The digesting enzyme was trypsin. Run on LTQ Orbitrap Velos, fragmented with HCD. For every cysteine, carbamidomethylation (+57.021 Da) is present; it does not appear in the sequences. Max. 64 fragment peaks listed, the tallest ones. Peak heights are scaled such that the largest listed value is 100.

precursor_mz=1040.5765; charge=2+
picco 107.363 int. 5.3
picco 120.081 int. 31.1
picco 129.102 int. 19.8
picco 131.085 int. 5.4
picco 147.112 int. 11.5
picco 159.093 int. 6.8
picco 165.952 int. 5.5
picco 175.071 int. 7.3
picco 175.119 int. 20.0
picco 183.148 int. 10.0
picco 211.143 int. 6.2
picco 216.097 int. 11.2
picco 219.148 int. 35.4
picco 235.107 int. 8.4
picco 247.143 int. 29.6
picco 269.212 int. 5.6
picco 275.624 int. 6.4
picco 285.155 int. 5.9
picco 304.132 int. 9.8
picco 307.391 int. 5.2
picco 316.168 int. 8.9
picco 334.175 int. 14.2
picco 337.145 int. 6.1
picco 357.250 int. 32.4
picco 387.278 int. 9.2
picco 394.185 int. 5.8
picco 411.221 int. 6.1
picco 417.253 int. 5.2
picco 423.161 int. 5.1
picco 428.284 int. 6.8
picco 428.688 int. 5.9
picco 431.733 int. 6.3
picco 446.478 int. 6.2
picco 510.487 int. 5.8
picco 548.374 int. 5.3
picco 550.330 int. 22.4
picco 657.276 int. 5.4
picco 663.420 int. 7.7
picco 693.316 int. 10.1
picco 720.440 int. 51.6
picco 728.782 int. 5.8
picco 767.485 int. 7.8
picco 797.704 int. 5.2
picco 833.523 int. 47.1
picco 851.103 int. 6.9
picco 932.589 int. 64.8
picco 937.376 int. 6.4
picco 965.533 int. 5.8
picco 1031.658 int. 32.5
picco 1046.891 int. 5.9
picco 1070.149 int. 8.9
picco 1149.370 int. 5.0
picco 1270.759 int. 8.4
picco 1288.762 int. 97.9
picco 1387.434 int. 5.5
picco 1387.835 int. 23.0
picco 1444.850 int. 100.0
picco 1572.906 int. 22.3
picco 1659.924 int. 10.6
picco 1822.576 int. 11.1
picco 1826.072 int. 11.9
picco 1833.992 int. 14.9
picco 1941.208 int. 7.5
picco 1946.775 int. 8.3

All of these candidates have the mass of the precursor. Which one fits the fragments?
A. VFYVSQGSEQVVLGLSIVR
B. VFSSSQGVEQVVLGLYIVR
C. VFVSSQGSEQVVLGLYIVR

B, sequence VFSSSQGVEQVVLGLYIVR.

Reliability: near certain
Annotated peaks:
immonium F 120.081
internal SS 175.071
y1 175.119
internal SQ 216.097
a2 219.148
internal FS 235.107
b2 247.143
internal QGV 285.155
b3-H2O 316.168
b3 334.175
y4 550.330
y5 663.420
b7 693.316
y6 720.440
y7 833.523
y8 932.589
y9 1031.658
y11-H2O 1270.759
y11 1288.762
y12 1387.835
y13 1444.850
y14 1572.906
y15 1659.924
y17 1833.992